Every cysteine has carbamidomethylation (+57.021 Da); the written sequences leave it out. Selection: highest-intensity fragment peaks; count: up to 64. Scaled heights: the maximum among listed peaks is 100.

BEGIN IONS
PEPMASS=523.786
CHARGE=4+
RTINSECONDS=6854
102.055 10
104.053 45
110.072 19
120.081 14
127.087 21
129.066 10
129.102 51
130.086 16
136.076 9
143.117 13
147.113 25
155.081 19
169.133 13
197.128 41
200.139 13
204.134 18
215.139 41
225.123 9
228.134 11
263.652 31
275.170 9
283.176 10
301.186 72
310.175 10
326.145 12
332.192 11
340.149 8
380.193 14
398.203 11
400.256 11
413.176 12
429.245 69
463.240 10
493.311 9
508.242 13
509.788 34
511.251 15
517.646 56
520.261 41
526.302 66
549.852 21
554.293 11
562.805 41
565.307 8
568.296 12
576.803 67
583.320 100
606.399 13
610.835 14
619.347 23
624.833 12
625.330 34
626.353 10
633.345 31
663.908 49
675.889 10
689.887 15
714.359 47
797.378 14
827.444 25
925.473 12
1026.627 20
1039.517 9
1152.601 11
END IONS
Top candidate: STHSLVGDKNIILMGPPGAGK 99%
Modifications: none
Monoisotopic mass: 2091.1147 Da
Intensity explained: 61%
Backbone bonds with an ion: 16 of 20
Protein: Threonine synthase-like 1 (THNSL1, Q8IYQ7)
Position in protein: 48-68
Taxon: Homo sapiens
Precursor neutral mass: 2091.115 Da
Residues whose order the peaks leave open: S1-H3, L5-V6, G7-D8
Peaks accounted for:
104.053	M immonium
110.072	H immonium
127.087	int(GP-CO)
129.066	int(GA)
129.102	y1-H2O
130.086	y1-NH3
147.113	y1
155.081	int(GP)
200.139	int(NI-CO)
204.134	y2
228.134	int(NI)
263.652	y6(2+)
275.170	y3
326.145	b3
332.192	y4
380.193	int(PPGAG)
413.176	b4
429.245	y5
463.240	b9(2+)
511.251	b10-H2O(2+)
520.261	b10(2+)
526.302	y6
568.296	b11-NH3(2+)
576.803	b11(2+)
583.320	y7
624.833	b12-NH3(2+)
625.330	b6
633.345	b12(2+)
689.887	b13(2+)
714.359	y8
797.378	b8
827.444	y9
925.473	b9
1039.517	b10
1152.601	b11

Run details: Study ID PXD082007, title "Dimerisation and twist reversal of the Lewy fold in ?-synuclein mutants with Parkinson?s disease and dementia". The sample is from Homo sapiens. Experimental condition: material: brain; extract: sarkosyl-insoluble fraction; clinical group: Parkinson's disease; method: label-free LC-MS/MS, Q Exactive Plus. For digestion, trypsin was used. Which fragmentation method? HCD.